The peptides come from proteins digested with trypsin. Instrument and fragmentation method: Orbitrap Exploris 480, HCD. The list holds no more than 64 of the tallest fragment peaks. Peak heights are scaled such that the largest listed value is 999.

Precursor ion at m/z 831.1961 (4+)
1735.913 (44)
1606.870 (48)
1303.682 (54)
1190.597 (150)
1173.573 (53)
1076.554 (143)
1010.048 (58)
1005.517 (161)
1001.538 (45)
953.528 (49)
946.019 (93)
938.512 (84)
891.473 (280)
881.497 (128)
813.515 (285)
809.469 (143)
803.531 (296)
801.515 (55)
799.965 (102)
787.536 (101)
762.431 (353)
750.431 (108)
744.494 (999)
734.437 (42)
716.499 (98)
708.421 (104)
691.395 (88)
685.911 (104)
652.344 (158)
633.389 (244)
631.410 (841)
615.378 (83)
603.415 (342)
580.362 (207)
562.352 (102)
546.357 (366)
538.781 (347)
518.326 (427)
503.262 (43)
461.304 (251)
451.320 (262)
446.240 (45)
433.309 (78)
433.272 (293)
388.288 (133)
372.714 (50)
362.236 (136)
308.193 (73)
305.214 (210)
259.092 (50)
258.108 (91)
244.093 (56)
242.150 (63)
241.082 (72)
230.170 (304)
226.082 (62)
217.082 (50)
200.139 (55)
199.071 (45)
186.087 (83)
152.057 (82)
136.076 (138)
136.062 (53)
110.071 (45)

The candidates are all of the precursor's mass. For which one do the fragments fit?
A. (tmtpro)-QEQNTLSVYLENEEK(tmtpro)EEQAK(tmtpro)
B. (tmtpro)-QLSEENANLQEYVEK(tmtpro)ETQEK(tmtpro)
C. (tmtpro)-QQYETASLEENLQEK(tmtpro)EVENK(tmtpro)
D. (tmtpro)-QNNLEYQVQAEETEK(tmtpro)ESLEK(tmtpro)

Candidate B, (tmtpro)-QLSEENANLQEYVEK(tmtpro)ETQEK(tmtpro). Matched ions (b and y): 2 for A, 20 for B, 2 for C and 3 for D.

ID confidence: 0.99
Peak annotations:
- 451.320: y1
- 580.362: y2
- 708.421: y3
- 809.469: y4
- 938.512: y5
- 685.911: y6++
- 750.431: y7++
- 799.965: y8++
- 881.497: y9++
- 946.019: y10++
- 1010.048: y11++
- 433.272: b1
- 546.357: b2
- 633.389: b3
- 762.431: b4
- 891.473: b5
- 1005.517: b6
- 1076.554: b7
- 1190.597: b8
- 1303.682: b9
- 433.309: y1-H2O
- 562.352: y2-H2O
- 691.395: y3-NH3
- 1001.538: y11-NH3++
- 615.378: b3-H2O
- 1173.573: b8-NH3
- 734.437: a4
- 136.076: Imm-Y
- 305.214: whole tag